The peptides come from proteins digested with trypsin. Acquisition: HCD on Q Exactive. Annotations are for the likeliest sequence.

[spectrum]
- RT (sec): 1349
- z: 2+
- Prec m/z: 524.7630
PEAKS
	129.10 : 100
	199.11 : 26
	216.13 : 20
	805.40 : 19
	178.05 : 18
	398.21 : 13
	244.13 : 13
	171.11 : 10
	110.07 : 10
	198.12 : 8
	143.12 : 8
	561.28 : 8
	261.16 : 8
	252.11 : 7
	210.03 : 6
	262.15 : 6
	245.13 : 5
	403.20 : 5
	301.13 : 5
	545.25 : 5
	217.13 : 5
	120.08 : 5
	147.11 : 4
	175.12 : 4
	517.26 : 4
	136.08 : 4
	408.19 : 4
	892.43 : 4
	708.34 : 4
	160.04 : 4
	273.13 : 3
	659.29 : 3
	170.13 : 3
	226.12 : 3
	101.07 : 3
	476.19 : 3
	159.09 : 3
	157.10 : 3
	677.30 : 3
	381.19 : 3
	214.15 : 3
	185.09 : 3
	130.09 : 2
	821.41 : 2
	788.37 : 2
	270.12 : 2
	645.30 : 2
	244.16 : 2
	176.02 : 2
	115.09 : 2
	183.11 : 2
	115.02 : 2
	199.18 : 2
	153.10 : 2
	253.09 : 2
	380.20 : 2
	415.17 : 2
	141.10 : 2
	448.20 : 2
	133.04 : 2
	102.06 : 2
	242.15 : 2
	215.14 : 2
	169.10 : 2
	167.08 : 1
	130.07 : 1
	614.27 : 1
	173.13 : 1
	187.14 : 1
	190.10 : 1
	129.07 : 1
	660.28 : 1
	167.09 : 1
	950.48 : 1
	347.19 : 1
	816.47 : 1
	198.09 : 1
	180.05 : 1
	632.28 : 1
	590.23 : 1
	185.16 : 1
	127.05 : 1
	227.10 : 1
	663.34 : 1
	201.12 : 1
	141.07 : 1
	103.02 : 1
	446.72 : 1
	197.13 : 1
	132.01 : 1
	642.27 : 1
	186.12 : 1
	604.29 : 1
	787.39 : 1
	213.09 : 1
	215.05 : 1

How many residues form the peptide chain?
It contains 8 residues.

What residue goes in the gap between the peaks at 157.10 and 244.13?
Subtraction gives 87.03, which matches the residue mass of serine (S) (87.03).

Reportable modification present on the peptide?
Yes, record carbamidomethylation on the N-terminus.

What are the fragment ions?
* 147.11 = y1 +K
* 261.16 = y2 +N
* 398.21 = y3 +H
* 561.28 = y4 +Y
* 708.34 = y5 +F
* 805.40 = y6 +P
* 403.20 = y6^2+
* 892.43 = y7 +S
* 446.72 = y7^2+
* 157.10 = b1 +(+57.02)-V
* 244.13 = b2 +S
* 788.37 = b6
* 130.09 = y1-17
* 380.20 = y3-18
* 381.19 = y3-17
* 226.12 = b2-18
* 129.10 = a1
* 216.13 = a2
* 167.08 = int SP-18
* 185.09 = int SP
* 217.13 = int PF-28
* 245.13 = int PF
* 252.11 = int HN
* 273.13 = int YH-28
* 301.13 = int YH
* 408.19 = int PFY
* 415.17 = int YHN
* 448.20 = int FYH
* 545.25 = int PFYH
* 659.29 = int PFYHN
* 110.07 = immonium H
* 120.08 = immonium F
* 136.08 = immonium Y

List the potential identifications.
1) (+57.02)-VSPFYHNK: 0.85
2) anything else: 0.15